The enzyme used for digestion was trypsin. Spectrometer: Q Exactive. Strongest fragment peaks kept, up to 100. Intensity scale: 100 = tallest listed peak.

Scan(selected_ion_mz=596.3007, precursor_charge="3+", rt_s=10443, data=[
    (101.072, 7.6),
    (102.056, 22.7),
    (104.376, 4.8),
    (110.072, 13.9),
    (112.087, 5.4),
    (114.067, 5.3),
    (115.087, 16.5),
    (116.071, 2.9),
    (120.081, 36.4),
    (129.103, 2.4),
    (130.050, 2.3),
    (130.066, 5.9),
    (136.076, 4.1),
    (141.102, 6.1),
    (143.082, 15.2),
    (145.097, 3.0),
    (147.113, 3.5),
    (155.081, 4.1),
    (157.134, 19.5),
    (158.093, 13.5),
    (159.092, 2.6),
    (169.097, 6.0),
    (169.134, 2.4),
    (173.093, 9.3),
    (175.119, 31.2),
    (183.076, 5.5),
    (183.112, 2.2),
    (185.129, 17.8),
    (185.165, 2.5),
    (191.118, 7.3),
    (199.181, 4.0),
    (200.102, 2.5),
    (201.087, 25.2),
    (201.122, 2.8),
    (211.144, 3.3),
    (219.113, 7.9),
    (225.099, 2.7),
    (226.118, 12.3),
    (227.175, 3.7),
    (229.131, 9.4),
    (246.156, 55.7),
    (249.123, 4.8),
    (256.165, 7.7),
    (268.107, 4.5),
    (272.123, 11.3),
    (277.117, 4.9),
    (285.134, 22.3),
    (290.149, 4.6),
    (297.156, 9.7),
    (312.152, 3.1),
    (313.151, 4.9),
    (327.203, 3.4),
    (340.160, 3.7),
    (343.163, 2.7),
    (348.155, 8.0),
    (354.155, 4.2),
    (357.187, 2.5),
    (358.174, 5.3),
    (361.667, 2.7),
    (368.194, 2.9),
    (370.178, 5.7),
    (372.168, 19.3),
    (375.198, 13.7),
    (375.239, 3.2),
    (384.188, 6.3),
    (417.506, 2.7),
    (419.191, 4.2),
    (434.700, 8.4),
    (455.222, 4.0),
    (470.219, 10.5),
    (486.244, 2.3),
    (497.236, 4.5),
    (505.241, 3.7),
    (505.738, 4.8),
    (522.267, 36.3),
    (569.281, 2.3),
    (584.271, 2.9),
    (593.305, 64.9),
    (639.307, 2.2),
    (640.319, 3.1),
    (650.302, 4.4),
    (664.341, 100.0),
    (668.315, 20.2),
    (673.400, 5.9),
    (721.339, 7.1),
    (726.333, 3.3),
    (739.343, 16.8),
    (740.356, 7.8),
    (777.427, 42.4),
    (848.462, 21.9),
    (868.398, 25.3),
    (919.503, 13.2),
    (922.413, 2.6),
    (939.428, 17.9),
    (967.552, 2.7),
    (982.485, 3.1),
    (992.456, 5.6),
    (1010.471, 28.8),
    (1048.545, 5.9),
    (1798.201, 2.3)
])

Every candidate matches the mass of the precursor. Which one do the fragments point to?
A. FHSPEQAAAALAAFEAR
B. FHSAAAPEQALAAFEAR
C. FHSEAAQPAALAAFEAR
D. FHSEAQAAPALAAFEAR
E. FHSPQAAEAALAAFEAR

E, sequence FHSPQAAEAALAAFEAR. Matched b and y ions by option: 19 for A, 15 for B, 18 for C, 15 for D and 21 for E.

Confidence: very strong
Ions assigned: 101.072 -> immonium Q, 102.056 -> immonium E, 110.072 -> immonium H, 112.087 -> immonium R-NH3, 115.087 -> internal AA-CO, 120.081 -> immonium F, 143.082 -> internal AA, 157.134 -> internal AL-CO, 158.093 -> y1-NH3, 173.093 -> internal AE-CO, 175.119 -> y1, 183.076 -> internal AE-H2O, 185.129 -> internal AL, 191.118 -> internal AF-CO, 200.102 -> internal QA, 201.087 -> internal AE, 219.113 -> internal AF, 225.099 -> internal HS, 226.118 -> internal PQ, 229.131 -> y2-NH3, 246.156 -> y2, 249.123 -> internal FE-CO, 256.165 -> internal AAL, 272.123 -> internal AAE, 277.117 -> internal FE, 285.134 -> b2, 290.149 -> internal AAF, 297.156 -> y5 2+, 313.151 -> internal SPQ, 327.203 -> internal AALA, 343.163 -> internal AAEA, 348.155 -> internal AFE, 354.155 -> b3-H2O, 357.187 -> y3-H2O, 358.174 -> y3-NH3, 361.667 -> b7-NH3 2+, 368.194 -> internal PQAA, 370.178 -> b7 2+, 372.168 -> b3, 375.198 -> y3, 384.188 -> internal SPQA, 419.191 -> internal AAFE, 434.700 -> b8 2+, 470.219 -> b9 2+, 497.236 -> internal PQAAE, 505.241 -> y4-NH3, 505.738 -> b10 2+, 522.267 -> y4, 593.305 -> y5, 640.319 -> a6, 650.302 -> b6-H2O, 664.341 -> y6, 668.315 -> b6, 721.339 -> b7-H2O, 777.427 -> y7, 848.462 -> y8, 868.398 -> b8, 919.503 -> y9, 922.413 -> b9-NH3, 939.428 -> b9, 992.456 -> b10-H2O, 1010.471 -> b10, 1048.545 -> y10